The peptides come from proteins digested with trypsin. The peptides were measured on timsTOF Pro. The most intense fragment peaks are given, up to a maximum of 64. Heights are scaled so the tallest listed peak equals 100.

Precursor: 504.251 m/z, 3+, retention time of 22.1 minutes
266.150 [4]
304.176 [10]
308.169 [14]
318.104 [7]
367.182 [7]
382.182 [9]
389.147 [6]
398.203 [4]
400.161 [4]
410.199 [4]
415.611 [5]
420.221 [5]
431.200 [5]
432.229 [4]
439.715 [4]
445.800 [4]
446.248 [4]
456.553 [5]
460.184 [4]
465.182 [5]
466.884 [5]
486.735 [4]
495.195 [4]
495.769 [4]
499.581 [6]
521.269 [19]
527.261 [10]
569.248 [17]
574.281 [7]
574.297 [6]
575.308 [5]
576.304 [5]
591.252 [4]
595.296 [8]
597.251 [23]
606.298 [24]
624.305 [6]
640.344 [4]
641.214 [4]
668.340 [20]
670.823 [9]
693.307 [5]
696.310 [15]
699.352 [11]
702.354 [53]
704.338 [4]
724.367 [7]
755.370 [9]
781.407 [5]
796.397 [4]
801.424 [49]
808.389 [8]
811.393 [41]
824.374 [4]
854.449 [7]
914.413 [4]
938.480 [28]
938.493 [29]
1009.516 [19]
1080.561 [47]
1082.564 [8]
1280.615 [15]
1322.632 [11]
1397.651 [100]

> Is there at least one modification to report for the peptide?
No.

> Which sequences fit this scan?
LGEMAAHVQAAEQR (99%)

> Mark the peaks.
{"389.147": "int(GEMA)", "431.200": "b4", "574.297": "y5", "606.298": "y11 2+", "670.823": "y12 2+", "702.354": "y6", "801.424": "y7", "938.480": "y8", "1009.516": "y9", "1080.561": "y10", "1322.632": "y12-H2O", "1397.651": "y13"}

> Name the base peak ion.
Ion: y13. m/z: 1397.651. Corresponds to the last 13 residues (GEMAAHVQAAEQR), charge 1+.

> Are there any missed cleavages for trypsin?
None.